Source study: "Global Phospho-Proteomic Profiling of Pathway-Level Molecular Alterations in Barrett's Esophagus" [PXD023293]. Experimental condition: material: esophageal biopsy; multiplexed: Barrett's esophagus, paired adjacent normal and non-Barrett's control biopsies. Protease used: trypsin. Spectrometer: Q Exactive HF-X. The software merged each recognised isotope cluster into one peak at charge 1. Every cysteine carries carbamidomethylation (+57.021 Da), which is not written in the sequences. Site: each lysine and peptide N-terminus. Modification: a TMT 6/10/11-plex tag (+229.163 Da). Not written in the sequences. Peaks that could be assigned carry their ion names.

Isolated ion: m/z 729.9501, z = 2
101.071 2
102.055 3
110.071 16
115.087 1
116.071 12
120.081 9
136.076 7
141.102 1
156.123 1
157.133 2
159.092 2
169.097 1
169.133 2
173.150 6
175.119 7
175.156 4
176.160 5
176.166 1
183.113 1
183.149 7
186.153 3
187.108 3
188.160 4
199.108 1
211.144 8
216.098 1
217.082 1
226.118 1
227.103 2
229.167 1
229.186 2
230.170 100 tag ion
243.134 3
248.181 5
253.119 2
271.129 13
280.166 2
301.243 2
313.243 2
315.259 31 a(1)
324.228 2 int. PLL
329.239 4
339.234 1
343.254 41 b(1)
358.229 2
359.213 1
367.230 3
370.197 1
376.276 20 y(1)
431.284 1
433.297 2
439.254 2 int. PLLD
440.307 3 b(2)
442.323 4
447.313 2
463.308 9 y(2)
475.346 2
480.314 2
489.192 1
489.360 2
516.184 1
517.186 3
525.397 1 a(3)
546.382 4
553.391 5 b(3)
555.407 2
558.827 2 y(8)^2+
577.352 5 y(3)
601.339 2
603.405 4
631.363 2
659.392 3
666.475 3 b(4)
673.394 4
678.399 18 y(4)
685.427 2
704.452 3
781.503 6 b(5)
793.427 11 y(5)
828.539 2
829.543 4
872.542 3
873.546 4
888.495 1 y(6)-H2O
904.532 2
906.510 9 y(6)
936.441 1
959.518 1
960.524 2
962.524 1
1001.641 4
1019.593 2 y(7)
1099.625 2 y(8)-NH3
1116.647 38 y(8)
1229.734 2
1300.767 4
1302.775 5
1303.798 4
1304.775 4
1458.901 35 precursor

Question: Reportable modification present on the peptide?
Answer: Negative.

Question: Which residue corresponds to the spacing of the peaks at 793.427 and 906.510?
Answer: Observed 113.083, residue mass 113.084, matched to leucine or isoleucine (L/I).

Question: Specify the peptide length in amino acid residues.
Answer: Length: 9 residues.

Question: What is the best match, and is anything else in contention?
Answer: LPLLDTNSK 99%

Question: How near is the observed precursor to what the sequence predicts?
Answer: The expected m/z is 729.9502, making the error -0.2 ppm.

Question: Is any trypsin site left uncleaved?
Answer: Missed sites: 0.